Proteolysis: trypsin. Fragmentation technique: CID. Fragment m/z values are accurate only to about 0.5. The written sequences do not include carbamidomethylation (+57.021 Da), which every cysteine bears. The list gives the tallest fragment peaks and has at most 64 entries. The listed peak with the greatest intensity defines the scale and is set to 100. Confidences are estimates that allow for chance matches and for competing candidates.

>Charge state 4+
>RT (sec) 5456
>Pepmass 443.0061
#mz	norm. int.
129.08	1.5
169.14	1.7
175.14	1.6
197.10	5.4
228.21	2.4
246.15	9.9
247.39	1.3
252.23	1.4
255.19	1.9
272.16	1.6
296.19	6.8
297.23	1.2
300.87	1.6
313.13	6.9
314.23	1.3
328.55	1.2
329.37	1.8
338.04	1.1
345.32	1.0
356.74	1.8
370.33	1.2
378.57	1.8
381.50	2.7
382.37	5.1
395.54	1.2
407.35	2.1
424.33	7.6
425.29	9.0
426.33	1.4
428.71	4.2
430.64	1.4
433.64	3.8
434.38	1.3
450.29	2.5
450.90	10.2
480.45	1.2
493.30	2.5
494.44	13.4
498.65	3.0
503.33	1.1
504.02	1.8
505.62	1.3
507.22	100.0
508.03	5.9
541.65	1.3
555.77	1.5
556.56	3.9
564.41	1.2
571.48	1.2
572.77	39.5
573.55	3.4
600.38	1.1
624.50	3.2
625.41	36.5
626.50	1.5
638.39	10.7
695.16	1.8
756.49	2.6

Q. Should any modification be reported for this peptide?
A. Yes, the peptide carries a heavy SILAC label on K1, a heavy SILAC label on R2 and a heavy SILAC label on K14.

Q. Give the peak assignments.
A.
y3	381.50
b7(2+)	450.90
y4	494.44
b8(2+)	507.22
b9(2+)	572.77
y5	625.41
y5 13C	626.50
b10(2+)	638.39
y6	756.49

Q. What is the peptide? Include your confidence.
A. K[Label:13C(6)15N(2)]R[Label:13C(6)15N(4)]NEILQLMMLEPK[Label:13C(6)15N(2)] [99%]